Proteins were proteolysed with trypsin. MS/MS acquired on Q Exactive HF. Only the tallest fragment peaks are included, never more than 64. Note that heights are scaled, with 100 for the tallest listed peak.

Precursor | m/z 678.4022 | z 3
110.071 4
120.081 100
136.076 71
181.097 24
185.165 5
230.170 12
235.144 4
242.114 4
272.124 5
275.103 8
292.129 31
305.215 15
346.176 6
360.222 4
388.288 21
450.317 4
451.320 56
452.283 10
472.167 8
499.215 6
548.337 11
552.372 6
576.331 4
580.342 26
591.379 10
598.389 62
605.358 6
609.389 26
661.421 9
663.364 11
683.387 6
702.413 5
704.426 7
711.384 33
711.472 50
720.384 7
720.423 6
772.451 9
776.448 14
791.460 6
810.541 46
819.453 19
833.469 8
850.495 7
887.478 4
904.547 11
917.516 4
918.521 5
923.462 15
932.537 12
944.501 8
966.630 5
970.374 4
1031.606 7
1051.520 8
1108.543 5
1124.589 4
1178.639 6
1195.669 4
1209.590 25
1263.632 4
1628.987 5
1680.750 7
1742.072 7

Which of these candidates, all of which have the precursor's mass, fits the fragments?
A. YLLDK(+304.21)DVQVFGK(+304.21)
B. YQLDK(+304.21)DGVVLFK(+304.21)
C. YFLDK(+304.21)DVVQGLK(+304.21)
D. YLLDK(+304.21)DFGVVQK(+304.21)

Choice B, YQLDK(+304.21)DGVVLFK(+304.21).

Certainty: 0.99
Annotated peaks:
| m/z | ion |
|---|---|
| 451.320 | y1 |
| 598.389 | y2 |
| 711.472 | y3 |
| 810.541 | y4 |
| 966.630 | y6 |
| 1628.987 | y9 |
| 1742.072 | y10 |
| 292.129 | b2 |
| 1124.589 | b7 |
| 275.103 | b2-NH3 |
| 272.124 | internal-DGV |
| 548.337 | internal-DK(+304.21) |
| 605.358 | internal-K(+304.21)DG |
| 661.421 | internal-LDK(+304.21) |
| 663.364 | internal-DK(+304.21)D |
| 704.426 | internal-K(+304.21)DGV |
| 720.384 | internal-DK(+304.21)DG |
| 776.448 | internal-LDK(+304.21)D |
| 120.081 | imm. F |
| 136.076 | imm. Y |
| 305.215 | tag ion |